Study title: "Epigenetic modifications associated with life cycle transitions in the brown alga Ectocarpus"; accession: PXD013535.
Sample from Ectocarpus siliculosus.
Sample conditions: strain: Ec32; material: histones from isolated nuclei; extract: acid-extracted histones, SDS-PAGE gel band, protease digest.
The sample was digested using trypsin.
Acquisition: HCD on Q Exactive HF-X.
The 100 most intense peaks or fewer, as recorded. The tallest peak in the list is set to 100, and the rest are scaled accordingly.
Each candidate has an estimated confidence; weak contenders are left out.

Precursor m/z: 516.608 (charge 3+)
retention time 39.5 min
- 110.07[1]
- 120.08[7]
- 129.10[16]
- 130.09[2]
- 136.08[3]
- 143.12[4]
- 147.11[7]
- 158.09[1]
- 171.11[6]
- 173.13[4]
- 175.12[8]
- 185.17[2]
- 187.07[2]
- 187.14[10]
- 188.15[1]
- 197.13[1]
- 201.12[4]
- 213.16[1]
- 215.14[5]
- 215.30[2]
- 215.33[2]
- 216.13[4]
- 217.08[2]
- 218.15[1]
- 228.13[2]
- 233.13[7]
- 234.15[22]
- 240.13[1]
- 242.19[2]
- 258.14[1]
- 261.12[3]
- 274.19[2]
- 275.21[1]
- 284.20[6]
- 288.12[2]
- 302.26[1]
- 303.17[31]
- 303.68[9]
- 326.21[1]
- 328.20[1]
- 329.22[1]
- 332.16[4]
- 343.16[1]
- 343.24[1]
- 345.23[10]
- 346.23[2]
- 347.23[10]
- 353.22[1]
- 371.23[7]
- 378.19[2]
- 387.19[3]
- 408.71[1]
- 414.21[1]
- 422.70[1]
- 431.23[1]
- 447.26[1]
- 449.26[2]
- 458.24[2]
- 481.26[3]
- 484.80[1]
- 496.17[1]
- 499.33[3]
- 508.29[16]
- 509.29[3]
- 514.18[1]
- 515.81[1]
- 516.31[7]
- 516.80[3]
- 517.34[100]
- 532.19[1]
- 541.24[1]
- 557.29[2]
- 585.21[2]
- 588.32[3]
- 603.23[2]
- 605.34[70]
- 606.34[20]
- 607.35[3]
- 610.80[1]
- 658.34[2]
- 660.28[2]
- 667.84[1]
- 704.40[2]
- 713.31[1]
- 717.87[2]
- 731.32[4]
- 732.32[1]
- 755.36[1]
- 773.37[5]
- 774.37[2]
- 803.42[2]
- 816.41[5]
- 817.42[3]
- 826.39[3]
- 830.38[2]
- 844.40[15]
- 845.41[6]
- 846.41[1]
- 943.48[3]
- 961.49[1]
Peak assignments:
ion	m/z
y1 +R	175.12
y2 +V	274.19
y3 +A	345.23
y4 +Y	508.29
y5 +P	605.34
y5^2	303.17
y6 +V	704.40
y13^2	717.87
b2 +IK	242.19
b3 +E	371.23
b5 +GE	557.29
b6 +T	658.34
b7 +D	773.37
b7^2	387.19
b8 +A	844.40
b8^2	422.70
b9 +V	943.48
y1-NH3	158.09
y3-NH3	328.20
y5-NH3	588.32
b3-H2O	353.22
b7-H2O	755.36
b7-H2O^2	378.19
b8-H2O	826.39
a3	343.24
a8	816.41
internal AV-CO	143.12
internal AV	171.11
internal EG	187.07
internal VP	197.13
internal TD	217.08
internal PY-CO	233.13
internal KE-H2O	240.13
internal KE	258.14
internal PY	261.12
internal GET	288.12
internal PYA	332.16
internal AVPY	431.23
imm(Y)	136.08
y5^2 iso1	303.68
y3 iso1	346.23
y4 iso1	509.29
y5 iso1	606.34
y5 iso2	607.35
b7 iso1	774.37
a8 iso1	817.42
b8 iso1	845.41
b8 iso2	846.41
Proposed peptides: {"IKEGETDAVPYAVR": "99%"}
Calculated monoisotopic mass: 1546.7991 Da; Intensity explained: 52%; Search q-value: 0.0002; Species: Ectocarpus siliculosus; Precursor neutral mass: 1546.802 Da; Order taken from the database: G4-E5